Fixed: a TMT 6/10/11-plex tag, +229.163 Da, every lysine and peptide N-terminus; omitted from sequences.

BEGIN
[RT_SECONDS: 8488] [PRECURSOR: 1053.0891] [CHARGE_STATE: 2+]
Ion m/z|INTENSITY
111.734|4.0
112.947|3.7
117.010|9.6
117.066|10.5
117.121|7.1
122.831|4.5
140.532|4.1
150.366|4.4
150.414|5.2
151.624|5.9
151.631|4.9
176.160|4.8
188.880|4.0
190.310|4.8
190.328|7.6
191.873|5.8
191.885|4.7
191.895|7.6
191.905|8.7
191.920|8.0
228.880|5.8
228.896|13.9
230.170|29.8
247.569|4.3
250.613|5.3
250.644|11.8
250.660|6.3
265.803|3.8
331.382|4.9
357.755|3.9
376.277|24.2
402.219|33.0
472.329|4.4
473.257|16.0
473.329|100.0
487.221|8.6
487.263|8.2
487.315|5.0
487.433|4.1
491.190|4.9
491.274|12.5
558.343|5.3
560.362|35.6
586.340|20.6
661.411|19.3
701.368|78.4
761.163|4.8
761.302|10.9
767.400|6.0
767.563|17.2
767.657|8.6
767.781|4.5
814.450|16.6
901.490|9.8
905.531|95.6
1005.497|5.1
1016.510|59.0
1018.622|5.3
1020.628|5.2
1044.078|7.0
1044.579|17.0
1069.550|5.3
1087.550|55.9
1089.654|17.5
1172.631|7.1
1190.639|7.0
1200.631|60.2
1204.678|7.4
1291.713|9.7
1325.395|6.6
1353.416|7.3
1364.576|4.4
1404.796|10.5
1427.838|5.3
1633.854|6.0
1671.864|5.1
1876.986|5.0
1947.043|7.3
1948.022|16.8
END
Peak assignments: y1 +K (376.277), y2 +P (473.329), y3 +S (560.362), y4 +T (661.411), y6 +PF (905.531), y7 +L (1018.622), y8 +A (1089.654), y9 +N(+0.98) (1204.678), y10 +S (1291.713), y11 +L (1404.796), b2 +GD (402.219), b3 +A (473.257), b4 +I (586.340), b5 +D (701.368), b6 +L (814.450), b7 +S (901.490), b8 +N(+0.98) (1016.510), b9 +A (1087.550), b10 +L (1200.631), a4 (558.343), a10 (1172.631), parent-18(2+) (1044.078), cleaved tag (230.170), parent-18(2+) iso1 (1044.579)
Best candidate: GDAIDLSN(+0.98)ALPFTSPK (confidence 0.90)
Molecular formula: C89[13C]8H155N19[15N]2O30
Mass error: +8.5 ppm
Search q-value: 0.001
Precursor neutral mass: 2104.164 Da

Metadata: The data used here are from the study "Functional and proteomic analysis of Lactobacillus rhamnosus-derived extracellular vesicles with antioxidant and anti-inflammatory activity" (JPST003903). The sample material stems from Lacticaseibacillus rhamnosus. The peptides come from proteins digested with trypsin. The experiment used HCD for fragmentation.